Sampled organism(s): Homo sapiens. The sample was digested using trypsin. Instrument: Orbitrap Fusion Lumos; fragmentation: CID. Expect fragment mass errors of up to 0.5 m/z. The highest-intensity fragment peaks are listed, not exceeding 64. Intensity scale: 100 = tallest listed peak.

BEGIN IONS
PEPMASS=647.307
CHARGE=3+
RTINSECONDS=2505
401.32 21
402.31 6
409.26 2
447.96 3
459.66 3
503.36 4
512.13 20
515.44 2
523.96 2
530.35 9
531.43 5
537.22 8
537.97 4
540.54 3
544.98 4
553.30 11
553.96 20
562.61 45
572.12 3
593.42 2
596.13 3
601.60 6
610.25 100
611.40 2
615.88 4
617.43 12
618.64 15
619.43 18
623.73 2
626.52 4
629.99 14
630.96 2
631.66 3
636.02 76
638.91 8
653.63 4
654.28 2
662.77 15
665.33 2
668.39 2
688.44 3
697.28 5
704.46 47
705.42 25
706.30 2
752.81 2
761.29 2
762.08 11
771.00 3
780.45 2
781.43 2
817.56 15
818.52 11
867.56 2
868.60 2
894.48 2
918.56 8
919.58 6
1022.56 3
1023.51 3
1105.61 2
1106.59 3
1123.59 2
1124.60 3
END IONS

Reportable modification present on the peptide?
Yes, modified as follows: a TMT 6/10/11-plex tag on the N-terminus and carbamidomethylation on C2.

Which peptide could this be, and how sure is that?
1. [+229.1629]-FC[+57.0215]QDNQTISSEPER, 99%

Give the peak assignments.
401.32 y3; 402.31 y3 isotope; 409.26 y7++; 523.96 y9++; 530.35 y4; 553.30 b7-H2O++; 562.61 b7++; 610.25 b8-H2O++; 617.43 y5; 662.77 b9++; 704.46 y6; 705.42 y6 isotope; 780.45 b4; 817.56 y7; 894.48 b5; 918.56 y8; 919.58 y8 isotope; 1022.56 b6; 1105.61 b7-H2O; 1106.59 b7-NH3; 1123.59 b7

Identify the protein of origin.
A-kinase anchor protein 9 (AKAP9, Q99996), residues 2570 to 2583.